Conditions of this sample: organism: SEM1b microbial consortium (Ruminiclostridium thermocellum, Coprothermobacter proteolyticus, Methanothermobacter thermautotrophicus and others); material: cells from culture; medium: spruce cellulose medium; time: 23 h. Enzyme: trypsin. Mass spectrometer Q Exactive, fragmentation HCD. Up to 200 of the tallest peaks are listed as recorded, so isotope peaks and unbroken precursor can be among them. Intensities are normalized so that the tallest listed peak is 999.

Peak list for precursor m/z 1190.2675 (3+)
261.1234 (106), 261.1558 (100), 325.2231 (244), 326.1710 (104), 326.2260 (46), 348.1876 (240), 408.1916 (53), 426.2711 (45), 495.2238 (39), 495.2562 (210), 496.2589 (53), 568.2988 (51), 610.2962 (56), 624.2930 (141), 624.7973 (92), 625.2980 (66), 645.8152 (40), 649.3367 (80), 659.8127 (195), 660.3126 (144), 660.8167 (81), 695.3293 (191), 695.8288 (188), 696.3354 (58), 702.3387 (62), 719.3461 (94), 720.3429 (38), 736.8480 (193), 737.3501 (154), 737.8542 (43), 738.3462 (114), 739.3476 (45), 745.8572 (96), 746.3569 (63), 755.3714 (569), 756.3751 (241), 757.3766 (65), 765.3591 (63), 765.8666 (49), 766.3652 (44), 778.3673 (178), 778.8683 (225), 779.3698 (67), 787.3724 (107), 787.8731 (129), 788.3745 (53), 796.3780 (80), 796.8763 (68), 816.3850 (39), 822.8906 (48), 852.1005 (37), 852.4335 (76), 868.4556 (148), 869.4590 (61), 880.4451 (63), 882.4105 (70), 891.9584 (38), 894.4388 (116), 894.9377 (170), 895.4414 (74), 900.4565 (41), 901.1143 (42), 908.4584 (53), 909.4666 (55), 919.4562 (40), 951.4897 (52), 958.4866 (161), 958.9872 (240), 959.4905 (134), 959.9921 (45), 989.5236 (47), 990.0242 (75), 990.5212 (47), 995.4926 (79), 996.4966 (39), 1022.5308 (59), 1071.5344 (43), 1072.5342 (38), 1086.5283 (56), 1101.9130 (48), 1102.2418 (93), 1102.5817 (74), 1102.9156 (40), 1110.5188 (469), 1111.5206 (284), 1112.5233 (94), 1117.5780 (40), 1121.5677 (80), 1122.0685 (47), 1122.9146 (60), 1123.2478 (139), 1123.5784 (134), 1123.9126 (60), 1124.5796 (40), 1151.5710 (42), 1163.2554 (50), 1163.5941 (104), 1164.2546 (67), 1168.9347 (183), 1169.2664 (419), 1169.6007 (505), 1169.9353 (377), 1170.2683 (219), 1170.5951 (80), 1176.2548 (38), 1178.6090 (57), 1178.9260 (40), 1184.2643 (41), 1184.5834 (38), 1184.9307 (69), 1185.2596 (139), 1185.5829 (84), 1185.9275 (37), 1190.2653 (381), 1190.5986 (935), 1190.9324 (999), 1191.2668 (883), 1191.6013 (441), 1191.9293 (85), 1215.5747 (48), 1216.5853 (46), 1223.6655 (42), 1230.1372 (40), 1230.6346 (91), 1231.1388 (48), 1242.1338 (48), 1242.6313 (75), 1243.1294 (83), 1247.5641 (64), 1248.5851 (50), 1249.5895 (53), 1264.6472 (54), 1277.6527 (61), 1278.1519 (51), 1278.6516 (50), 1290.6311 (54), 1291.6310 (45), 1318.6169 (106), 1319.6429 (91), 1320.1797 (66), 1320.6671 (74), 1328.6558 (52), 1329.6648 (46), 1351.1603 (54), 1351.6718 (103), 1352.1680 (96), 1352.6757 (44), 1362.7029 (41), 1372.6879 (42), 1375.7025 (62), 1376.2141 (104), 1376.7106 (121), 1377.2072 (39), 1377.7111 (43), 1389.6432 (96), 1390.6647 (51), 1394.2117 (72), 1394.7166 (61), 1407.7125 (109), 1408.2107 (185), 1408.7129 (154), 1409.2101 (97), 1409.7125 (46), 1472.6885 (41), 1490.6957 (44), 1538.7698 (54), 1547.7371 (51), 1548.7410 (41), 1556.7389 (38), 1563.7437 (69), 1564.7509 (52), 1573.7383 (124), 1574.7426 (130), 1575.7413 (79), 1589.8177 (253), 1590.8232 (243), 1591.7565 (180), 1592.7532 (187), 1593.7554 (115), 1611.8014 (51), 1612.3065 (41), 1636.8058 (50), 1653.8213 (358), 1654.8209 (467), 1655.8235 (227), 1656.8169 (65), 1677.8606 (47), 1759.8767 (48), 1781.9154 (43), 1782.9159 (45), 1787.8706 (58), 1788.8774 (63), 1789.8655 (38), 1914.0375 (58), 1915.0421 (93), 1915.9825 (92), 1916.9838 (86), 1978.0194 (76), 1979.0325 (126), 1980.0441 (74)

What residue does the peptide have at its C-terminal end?
K = lysine.

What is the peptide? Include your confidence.
SDNRFVYLDHAATTPVKPEVLEAM[Oxidation]LPYFSNK
Est. probability: 99%

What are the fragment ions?
y2 at 261.1558, y3 at 348.1876, y4 at 495.2562, y6 at 755.3714, y7 at 868.4556, y9 at 1086.5283, y10 at 1215.5747, y11 at 1328.6558, y14 at 1653.8213, y15 at 1781.9154, y17 at 1978.0194, y17^2 at 989.5236, y22^2 at 1230.1372, y29^3 at 1122.9146, b6 at 719.3461, b7 at 882.4105, b8 at 995.4926, b9 at 1110.5188, b10^2 at 624.2930, b11 at 1318.6169, b11^2 at 659.8127, b12 at 1389.6432, b12^2 at 695.3293, b13 at 1490.6957, b13^2 at 745.8572, b14 at 1591.7565, b14^2 at 796.3780, b16 at 1787.8706, b16^2 at 894.4388, b17 at 1915.9825, b17^2 at 958.4866, b19^2 at 1071.5344, b22^2 at 1242.1338, b23^2 at 1277.6527, b24^2 at 1351.1603, b25^2 at 1407.7125, b29^2 at 1654.8209, y8-CH4SO at 951.4897, y9-CH4SO at 1022.5308, y10-CH4SO at 1151.5710, y14-CH4SO at 1589.8177, y14-NH3 at 1636.8058, y17-CH4SO at 1914.0375, y20-NH3^2 at 1117.5780, b13-H2O at 1472.6885, b13-H2O^2 at 736.8480, b14-H2O at 1573.7383, b14-H2O^2 at 787.3724, a16 at 1759.8767, p-CH4SO^3 at 1168.9347, p-H2O^3 at 1184.2643, p-NH3^3 at 1184.5834, p^3 at 1190.2653, int(PY) at 261.1234, int(PVK) at 325.2231, int(PEV) at 326.1710, int(PYF) at 408.1916, int(TPVK) at 426.2711, int(PYFS) at 495.2238, int(PEVLE) at 568.2988, int(PVK) iso1 at 326.2260, y4 iso1 at 496.2589, b10^2 iso1 at 624.7973, b10^2 iso2 at 625.2980, b11^2 iso1 at 660.3126, b11^2 iso2 at 660.8167, b12^2 iso1 at 695.8288, b12^2 iso2 at 696.3354, b6 iso1 at 720.3429, b13-H2O^2 iso1 at 737.3501, b13-H2O^2 iso2 at 737.8542, b13^2 iso1 at 746.3569, y6 iso1 at 756.3751, y6 iso2 at 757.3766, b14-H2O^2 iso1 at 787.8731, b14-H2O^2 iso2 at 788.3745, b14^2 iso1 at 796.8763, y7 iso1 at 869.4590, b16^2 iso1 at 894.9377, b16^2 iso2 at 895.4414, b17^2 iso1 at 958.9872, b17^2 iso2 at 959.4905, b17^2 iso3 at 959.9921, y17^2 iso1 at 990.0242, y17^2 iso2 at 990.5212, b8 iso1 at 996.4966, b9 iso1 at 1111.5206, b9 iso2 at 1112.5233, y29^3 iso1 at 1123.2478, y29^3 iso2 at 1123.5784, y29^3 iso3 at 1123.9126, p-CH4SO^3 iso1 at 1169.2664, p-CH4SO^3 iso2 at 1169.6007, p-CH4SO^3 iso3 at 1169.9353, p^3 iso1 at 1190.5986, p^3 iso2 at 1190.9324, p^3 iso3 at 1191.2668, y10 iso1 at 1216.5853, y22^2 iso1 at 1230.6346, y22^2 iso2 at 1231.1388, b22^2 iso1 at 1242.6313, b22^2 iso2 at 1243.1294, b23^2 iso1 at 1278.1519, b23^2 iso2 at 1278.6516, y11 iso1 at 1329.6648, b24^2 iso1 at 1351.6718, b24^2 iso2 at 1352.1680, b24^2 iso3 at 1352.6757, b25^2 iso1 at 1408.2107, b25^2 iso2 at 1408.7129, b25^2 iso3 at 1409.2101, b14-H2O iso1 at 1574.7426, b14-H2O iso2 at 1575.7413, y14-CH4SO iso1 at 1590.8232, b14 iso1 at 1592.7532, b14 iso2 at 1593.7554, y15 iso1 at 1782.9159, b16 iso1 at 1788.8774, b16 iso2 at 1789.8655, y17-CH4SO iso1 at 1915.0421, b17 iso1 at 1916.9838, y17 iso1 at 1979.0325, y17 iso2 at 1980.0441